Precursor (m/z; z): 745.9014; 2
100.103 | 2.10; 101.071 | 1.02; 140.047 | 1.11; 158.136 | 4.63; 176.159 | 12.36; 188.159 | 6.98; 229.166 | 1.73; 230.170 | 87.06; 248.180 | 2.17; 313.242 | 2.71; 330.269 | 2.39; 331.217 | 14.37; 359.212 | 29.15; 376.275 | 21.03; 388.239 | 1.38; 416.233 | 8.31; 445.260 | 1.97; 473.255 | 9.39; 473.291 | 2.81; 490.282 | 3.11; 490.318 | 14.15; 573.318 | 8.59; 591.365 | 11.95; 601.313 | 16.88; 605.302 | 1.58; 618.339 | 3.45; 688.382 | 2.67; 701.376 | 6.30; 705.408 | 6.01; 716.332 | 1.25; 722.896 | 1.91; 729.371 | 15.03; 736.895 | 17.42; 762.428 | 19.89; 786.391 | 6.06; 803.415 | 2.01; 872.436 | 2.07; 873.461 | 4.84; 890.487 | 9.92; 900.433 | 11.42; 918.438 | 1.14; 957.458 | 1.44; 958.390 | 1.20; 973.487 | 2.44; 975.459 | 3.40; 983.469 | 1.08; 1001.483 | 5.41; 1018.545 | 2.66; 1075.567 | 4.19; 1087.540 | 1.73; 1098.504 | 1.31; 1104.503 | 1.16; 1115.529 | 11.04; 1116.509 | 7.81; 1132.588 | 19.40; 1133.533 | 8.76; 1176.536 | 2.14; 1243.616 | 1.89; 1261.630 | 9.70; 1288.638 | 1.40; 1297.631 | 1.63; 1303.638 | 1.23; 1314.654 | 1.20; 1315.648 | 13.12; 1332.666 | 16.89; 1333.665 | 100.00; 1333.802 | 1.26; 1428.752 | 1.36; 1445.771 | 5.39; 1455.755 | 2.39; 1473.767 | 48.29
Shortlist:
1. [TMT6plex]-EGGQQGNTNK[TMT6plex] 99%
Molecular formula: C55[13C]8H105N17[15N]2O22
Calculated monoisotopic mass: 1489.7891 Da
Precursor error: -0.5 ppm
Intensity explained: 57%
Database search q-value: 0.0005
Protein: Profilin (NEMVEDRAFT_v1g246711, A7SQ65)
Residues: 117-126
Protein's organism: Nematostella vectensis
Residues whose order the peaks leave open: none
Fragment annotation: imm(Q) 101.07, cleaved tag 230.17, a1 331.22, b1 359.21, y1 376.28, a2 388.24, b2 416.23, a3 445.26, b3 473.26, y2-NH3 473.29, y2 490.32, a4 573.32, y3 591.37, b4 601.31, y4-NH3 688.38, a5 701.38, y4 705.41, b5 729.37, parent-H2O^2 736.90, y5 762.43, b6 786.39, a7 872.44, y6-NH3 873.46, y6 890.49, b7 900.43, a8 973.49, b8-H2O 983.47, b8 1001.48, y7 1018.55, y8 1075.57, b9-NH3 1098.50, b9 1115.53, y9 1132.59

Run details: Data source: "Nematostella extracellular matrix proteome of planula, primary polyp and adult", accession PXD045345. Species sampled: Nematostella vectensis. Sample details: material: decellularized mesoglea (extracellular matrix). For digestion, trypsin was used. The spectra were recorded on Q Exactive.